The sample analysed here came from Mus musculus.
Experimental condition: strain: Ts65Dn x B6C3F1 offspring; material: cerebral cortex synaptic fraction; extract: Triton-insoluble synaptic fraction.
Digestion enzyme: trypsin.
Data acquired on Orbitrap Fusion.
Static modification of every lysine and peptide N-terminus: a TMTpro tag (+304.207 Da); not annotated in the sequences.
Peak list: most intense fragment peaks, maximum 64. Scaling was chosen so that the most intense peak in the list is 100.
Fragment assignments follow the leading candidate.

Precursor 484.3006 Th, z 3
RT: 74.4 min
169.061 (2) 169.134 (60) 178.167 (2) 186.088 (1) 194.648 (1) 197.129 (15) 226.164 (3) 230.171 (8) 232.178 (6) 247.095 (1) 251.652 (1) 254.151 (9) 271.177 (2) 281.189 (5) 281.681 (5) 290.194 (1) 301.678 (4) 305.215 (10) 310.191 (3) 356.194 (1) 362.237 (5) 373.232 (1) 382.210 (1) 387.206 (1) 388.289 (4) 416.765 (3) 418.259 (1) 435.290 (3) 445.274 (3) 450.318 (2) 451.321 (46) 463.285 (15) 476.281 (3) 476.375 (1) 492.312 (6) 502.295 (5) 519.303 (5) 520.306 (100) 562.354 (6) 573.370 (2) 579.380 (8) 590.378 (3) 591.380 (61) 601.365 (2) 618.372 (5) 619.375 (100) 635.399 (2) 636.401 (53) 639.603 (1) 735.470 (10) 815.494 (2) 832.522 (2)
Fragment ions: 169.134 internal VP-CO, 186.088 internal GQ, 197.129 internal VP, 226.164 y1 2+, 254.151 internal GVP, 281.681 y2-NH3 2+, 290.194 y2 2+, 305.215 whole tag, 310.191 y3-NH3 2+, 362.237 b1, 382.210 internal PVGQ, 416.765 y5 2+, 435.290 a2, 445.274 b2-H2O, 451.321 y1, 463.285 b2, 492.312 a3, 502.295 b3-H2O, 520.306 b3, 562.354 y2-NH3, 579.380 y2, 591.380 a4, 601.365 b4-H2O, 619.375 b4, 636.401 y3, 735.470 y4, 815.494 b6, 832.522 y5
Candidates, best first:
  GTGVPVGQK: almost certain
Modifications: only the fixed ones
Monoisotopic mass: 1449.8801 Da
Explained intensity: 89%
Backbone bonds with an ion: 8 of 8
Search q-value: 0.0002
From protein: Neurotrimin (Ntm, Q99PJ0)
Order taken from the database: none